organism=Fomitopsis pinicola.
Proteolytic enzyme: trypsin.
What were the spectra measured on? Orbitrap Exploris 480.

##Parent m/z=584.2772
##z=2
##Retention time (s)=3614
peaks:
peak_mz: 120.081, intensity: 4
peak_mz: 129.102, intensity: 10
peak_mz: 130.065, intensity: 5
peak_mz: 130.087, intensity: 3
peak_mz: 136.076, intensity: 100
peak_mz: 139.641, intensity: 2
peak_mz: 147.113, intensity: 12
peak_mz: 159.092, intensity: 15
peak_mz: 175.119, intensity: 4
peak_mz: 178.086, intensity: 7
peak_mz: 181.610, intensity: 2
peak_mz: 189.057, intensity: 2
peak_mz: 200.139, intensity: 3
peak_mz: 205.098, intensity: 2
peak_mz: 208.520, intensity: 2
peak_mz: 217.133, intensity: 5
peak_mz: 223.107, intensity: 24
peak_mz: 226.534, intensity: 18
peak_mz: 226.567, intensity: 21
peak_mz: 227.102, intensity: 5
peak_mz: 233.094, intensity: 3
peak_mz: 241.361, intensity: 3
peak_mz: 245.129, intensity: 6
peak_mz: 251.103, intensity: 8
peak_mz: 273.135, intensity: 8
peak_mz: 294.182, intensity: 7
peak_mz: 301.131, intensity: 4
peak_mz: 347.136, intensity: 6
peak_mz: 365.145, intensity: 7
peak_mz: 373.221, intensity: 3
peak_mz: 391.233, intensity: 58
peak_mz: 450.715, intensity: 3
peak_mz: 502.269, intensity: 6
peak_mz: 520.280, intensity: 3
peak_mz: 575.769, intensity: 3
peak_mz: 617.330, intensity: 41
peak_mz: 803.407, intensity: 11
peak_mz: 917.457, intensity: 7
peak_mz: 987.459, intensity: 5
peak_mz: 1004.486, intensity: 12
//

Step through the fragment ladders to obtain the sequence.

Since the precursor at m/z 584.2772 has charge 2+, its neutral mass is 1166.540 Da.

y ladder, read from the C-terminal end, beginning with water plus a proton (19.018):
y1 147.113: +128.095 = K
y2 294.182: +147.069 = F
y3 391.233: +97.051 = P
y4 520.280: +129.047 = E
y5 617.330: +97.050 = P
y6 803.407: +186.077 = W
y7 917.457: +114.050 = N
y8 1004.486: +87.029 = S
Gap from the last y ion to MH+: 163.06 = Y

Reading from the N-terminal end, the b series starts at a proton (1.007):
b2 251.103: +250.096 = a gap that could be S + Y
b3 365.145: +114.042 = N

This spectrum was matched to YSNWPEPFK, which has a computed mass of 1166.540 Da.

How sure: 99%
Explained peaks: 120.08 imm. F, 129.10 y1-H2O, 130.09 y1-NH3, 136.08 imm. Y, 147.11 y1, 159.09 imm. W, 217.13 PF-CO internal, 223.11 a2, 227.10 PE internal, 233.09 b2-H2O, 245.13 PF internal, 251.10 b2, 273.14 NW-CO internal, 294.18 y2, 301.13 NW internal, 347.14 b3-H2O, 365.15 b3, 391.23 y3, 450.72 y7-NH3^2, 502.27 y4-H2O, 520.28 y4, 575.77 precursor-NH3^2, 617.33 y5, 803.41 y6, 917.46 y7, 987.46 y8-NH3, 1004.49 y8